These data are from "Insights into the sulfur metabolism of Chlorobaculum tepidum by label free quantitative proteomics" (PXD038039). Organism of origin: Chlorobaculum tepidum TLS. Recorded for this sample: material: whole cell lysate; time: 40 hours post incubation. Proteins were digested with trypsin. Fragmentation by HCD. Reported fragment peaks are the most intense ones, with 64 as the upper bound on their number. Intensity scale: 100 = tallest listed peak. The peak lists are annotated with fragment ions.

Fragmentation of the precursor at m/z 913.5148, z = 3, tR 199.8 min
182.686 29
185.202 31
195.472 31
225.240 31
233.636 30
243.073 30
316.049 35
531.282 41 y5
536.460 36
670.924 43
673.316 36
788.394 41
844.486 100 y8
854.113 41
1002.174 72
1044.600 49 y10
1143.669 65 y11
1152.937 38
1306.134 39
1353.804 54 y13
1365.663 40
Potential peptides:
* GAVNAEVTITLASGTPIVSIVTIGAVER 0.60
* something else 0.40